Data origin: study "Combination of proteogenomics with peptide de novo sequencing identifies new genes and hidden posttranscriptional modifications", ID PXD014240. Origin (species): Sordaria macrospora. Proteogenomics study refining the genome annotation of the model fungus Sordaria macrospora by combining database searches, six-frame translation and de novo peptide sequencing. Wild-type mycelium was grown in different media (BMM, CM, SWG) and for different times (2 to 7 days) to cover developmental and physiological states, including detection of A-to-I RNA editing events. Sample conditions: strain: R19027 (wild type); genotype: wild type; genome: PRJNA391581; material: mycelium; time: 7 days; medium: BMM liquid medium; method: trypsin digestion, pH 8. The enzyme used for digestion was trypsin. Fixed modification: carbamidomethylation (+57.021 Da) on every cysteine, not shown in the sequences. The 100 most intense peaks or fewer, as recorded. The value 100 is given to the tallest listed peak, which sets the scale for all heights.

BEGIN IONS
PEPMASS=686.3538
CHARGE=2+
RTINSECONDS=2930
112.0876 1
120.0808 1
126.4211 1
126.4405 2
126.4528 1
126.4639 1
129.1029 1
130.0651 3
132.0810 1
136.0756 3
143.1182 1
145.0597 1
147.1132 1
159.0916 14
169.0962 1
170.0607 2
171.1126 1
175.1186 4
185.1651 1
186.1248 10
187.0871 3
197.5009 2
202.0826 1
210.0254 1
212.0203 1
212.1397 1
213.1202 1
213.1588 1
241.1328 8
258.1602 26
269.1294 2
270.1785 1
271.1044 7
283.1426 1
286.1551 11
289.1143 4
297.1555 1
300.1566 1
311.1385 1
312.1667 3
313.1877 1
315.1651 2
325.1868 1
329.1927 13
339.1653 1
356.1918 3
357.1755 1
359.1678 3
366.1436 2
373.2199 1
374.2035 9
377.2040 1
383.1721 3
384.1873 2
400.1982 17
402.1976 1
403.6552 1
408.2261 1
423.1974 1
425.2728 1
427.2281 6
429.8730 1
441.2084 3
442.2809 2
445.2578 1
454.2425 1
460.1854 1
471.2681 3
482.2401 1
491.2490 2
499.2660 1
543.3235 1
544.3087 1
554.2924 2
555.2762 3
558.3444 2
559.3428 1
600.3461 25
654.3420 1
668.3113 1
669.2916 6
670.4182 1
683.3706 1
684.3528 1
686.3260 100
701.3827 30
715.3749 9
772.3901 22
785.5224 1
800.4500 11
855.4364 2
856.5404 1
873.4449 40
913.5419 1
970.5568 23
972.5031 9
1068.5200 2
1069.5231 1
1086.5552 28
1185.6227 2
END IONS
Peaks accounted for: y1 175.12, y3 329.19, y4 442.28, y5 543.32, y6 600.35, y7 715.37, y8 772.39, y9 873.44, y10 972.50, y11 1086.56, y12 1185.62, b2 286.16, b3 400.20, b4 499.27, y3-NH3 312.17, y9-H2O 855.44, b3-NH3 383.17, b4-NH3 482.24, a2 258.16, a4 471.27, int(NVT-H2O) 297.16, int(VNV) 313.19, int(NVT) 315.17, imm. R-NH3 112.09, imm. W 159.09
Rank 1: WVNVTGN[Deamidated]GTLPGR - 99%
Chemical formula: C60H94N18O19
Precursor error: -0.9 ppm
Explained intensity: 44%
Cleavages seen: 11 of 12
Neutral mass: 1370.693 Da